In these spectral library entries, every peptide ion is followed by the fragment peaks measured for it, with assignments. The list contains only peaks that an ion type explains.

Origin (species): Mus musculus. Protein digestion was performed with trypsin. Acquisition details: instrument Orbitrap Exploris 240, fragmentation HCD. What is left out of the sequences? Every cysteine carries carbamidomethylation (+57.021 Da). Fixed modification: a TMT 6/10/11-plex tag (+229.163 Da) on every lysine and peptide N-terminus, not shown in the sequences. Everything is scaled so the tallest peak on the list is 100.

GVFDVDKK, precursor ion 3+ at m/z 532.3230
862.435 (48%) (b6+)
848.543 (7%) (y3+)
747.411 (7%) (b5+)
733.521 (7%) (y2+)
719.416 (100%) (a5+)
654.892 (6%) (y7++)
648.345 (60%) (b4+)
605.359 (13%) (y6++)
474.310 (31%) (y4++)
386.254 (20%) (b2+)
376.270 (18%) (y1+)
367.265 (40%) (y2++)
358.259 (18%) (a2+)
287.187 (16%) (b1+)
230.166 (77%) (cleaved tag)
120.079 (7%) (imm(F))
Match probability: 0.99

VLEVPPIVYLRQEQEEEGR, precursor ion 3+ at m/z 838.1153
1825.877 (11%) (y15-NH3+)
1728.824 (8%) (y14-NH3+)
1518.691 (8%) (y12-NH3+)
1419.625 (14%) (y11-NH3+)
1256.560 (9%) (y10-NH3+)
1143.482 (10%) (y9-NH3+)
1093.051 (36%) (y18++ 13C)
1092.549 (24%) (y18++)
1036.008 (10%) (y17++)
1004.410 (16%) (y8+)
977.607 (9%) (b7+)
971.488 (16%) (y16++)
921.955 (45%) (y15++)
913.442 (18%) (y15-NH3++)
876.355 (8%) (y7+)
747.313 (13%) (y6+)
670.423 (100%) (b4+)
642.428 (9%) (a4+)
571.356 (92%) (b3+)
543.361 (11%) (a3+)
490.218 (14%) (y4+)
442.316 (20%) (b2+)
407.259 (12%) (int. VPPI)
361.177 (18%) (y3+)
329.233 (33%) (b1+)
308.192 (10%) (int. PPI)
301.239 (26%) (a1+)
243.130 (13%) (int. LE)
232.137 (38%) (y2+)
230.166 (51%) (cleaved tag)
175.116 (20%) (y1+)
158.090 (9%) (y1-NH3+)
136.074 (11%) (imm(Y))
112.085 (8%) (imm(R-NH3))
Match probability: 0.99

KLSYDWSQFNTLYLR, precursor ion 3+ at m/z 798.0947
1327.656 (25%) (y10+)
1141.580 (17%) (y9+)
1065.618 (16%) (b5+)
1054.551 (15%) (y8+)
1037.525 (10%) (y8-NH3+)
926.491 (21%) (y7+)
864.451 (10%) (b10++)
779.426 (11%) (y6+)
733.893 (29%) (b8++)
669.871 (9%) (b7++)
665.387 (11%) (y5+)
660.858 (11%) (b7-H2O++)
626.352 (25%) (b6++)
587.417 (9%) (b1+)
564.340 (11%) (y4+)
533.312 (100%) (b5++)
394.270 (20%) (b3++)
294.212 (9%) (b1++)
230.166 (40%) (cleaved tag)
175.116 (36%) (y1+)
159.089 (20%) (imm(W))
136.074 (28%) (imm(Y))
120.079 (22%) (imm(F))
Match probability: 0.99

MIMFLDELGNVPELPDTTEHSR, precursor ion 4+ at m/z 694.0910
1281.586 (30%) (y11+)
1184.536 (8%) (y10+)
1109.539 (27%) (b7+)
1055.493 (22%) (y9+)
980.498 (43%) (b6+)
942.410 (100%) (y8+)
925.390 (7%) (y8-NH3+)
865.471 (17%) (b5+)
845.358 (12%) (y7+)
752.390 (70%) (b4+)
730.334 (34%) (y6+)
724.397 (10%) (a4+)
641.296 (10%) (y11++)
629.291 (6%) (y5+)
605.325 (74%) (b3+)
528.249 (11%) (y4+)
474.287 (34%) (b2+)
471.710 (17%) (y8++)
446.293 (6%) (a2+)
399.203 (9%) (y3+)
376.180 (7%) (int. FLD)
361.205 (13%) (b1+)
340.181 (16%) (int. PEL)
285.151 (9%) (int. LGN)
245.073 (15%) (int. DE)
230.166 (18%) (cleaved tag)
229.115 (9%) (int. LD)
227.099 (65%) (int. PE)
199.105 (21%) (int. PE-CO)
172.069 (20%) (int. GN)
120.079 (50%) (imm(F))
110.070 (6%) (imm(H))
Match probability: 0.99